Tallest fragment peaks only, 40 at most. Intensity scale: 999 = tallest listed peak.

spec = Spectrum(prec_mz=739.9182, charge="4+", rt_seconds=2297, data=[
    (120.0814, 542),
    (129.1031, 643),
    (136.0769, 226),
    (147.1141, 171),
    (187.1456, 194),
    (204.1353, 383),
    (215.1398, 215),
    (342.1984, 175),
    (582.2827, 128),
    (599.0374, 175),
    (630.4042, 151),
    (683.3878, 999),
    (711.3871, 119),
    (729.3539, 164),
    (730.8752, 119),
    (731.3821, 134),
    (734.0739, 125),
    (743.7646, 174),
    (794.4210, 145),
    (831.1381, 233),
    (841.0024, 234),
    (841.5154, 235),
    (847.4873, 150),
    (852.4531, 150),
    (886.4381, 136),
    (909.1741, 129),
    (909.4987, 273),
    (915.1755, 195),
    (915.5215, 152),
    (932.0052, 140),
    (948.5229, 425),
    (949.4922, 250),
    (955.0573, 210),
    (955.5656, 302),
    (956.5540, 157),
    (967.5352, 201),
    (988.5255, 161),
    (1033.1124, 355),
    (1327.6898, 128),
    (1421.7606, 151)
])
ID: ITH[Oxidation]VDFYGVDLTKEIQVRVPVEVVGK (35%)
Neutral mass: 2955.644 Da
Annotated peaks: 129.10 is y1-H2O; 120.08 is Imm-F; 948.52 is y25+++; 204.14 is y2; 1033.11 is y19++; 955.57 is y17++ isotope; 841.00 is y15++; 136.08 is Imm-Y; 215.14 is b2; 955.06 is y17++; 187.15 is a2; 147.11 is y1; 729.35 is b6; 852.45 is b22+++; 1327.69 is b23++; 582.28 is b5

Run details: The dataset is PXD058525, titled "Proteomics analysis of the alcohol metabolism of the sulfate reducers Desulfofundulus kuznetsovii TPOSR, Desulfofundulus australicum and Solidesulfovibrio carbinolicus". Protease for the digest: trypsin. The peptide ions were fragmented by HCD; the mass spectrometer was Orbitrap Exploris 480.